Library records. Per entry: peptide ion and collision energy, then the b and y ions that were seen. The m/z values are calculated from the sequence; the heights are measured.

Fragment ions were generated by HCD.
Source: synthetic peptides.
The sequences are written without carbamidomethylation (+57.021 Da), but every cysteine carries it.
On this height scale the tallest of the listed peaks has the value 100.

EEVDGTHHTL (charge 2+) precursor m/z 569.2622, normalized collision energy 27
132.102	3	y1
233.150	20	y2
259.092	81	b2
333.172	14	y6++
358.161	7	b3
370.208	21	y3
390.685	17	y7++
440.220	44	y8++
453.191	3	b8++
473.188	5	b4
503.715	31	b9++
504.741	12	y9++
507.267	19	y4
530.209	2	b5
608.315	9	y5
631.257	2	b6
665.337	57	y6
768.316	5	b7
780.363	100	y7
879.432	74	y8
905.375	7	b8
1006.422	5	b9
1008.474	4	y9

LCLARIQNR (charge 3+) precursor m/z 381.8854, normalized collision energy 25
175.119	2	y1
265.656	1	y4++
274.122	7	b2
289.162	1	y2
307.676	1	b5++
343.706	1	y5++
379.225	14	y6++
387.206	1	b3
417.220	1	y3
435.767	86	y7++
515.782	100	y8++
530.305	1	y4
614.344	1	b5

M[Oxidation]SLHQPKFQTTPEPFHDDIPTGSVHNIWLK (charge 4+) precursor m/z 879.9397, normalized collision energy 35
147.113	47	y1
235.075	36	b2
260.197	22	y2
348.159	39	b3
405.735	13	y6++
446.276	36	y3
485.218	52	b4
557.279	11	b9++
559.360	13	y4
613.276	78	b5
626.346	51	y11++
658.327	17	b11++
659.339	14	y17+++
673.403	32	y5
710.329	11	b6
718.330	34	b18+++
771.375	20	b13++
810.462	34	y6
866.444	15	y15++
988.505	25	y17++
1053.584	30	y9
1101.553	20	y19++
1154.632	17	y10
1251.684	100	y11
1541.742	16	b13

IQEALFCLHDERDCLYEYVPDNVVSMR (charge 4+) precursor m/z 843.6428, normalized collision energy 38
175.119	21	y1
242.150	25	b2
306.159	3	y2
371.193	10	b3
393.191	12	y3
442.230	10	b4
459.229	14	y8++
492.260	23	y4
508.763	2	y9++
555.314	3	b5
591.328	7	y5
688.649	1	b16+++
705.371	37	y6
820.398	18	y7
862.413	2	b7
894.396	4	b14++
917.451	100	y8
950.938	4	b15++
1016.519	6	y9
1072.991	4	y17++
1096.991	7	b17++
1112.556	1	b9
1130.504	3	y18++
1178.522	3	b18++
1179.583	6	y10
1199.034	2	y19++
1308.625	2	y11
1335.591	2	y21++
1471.689	2	y12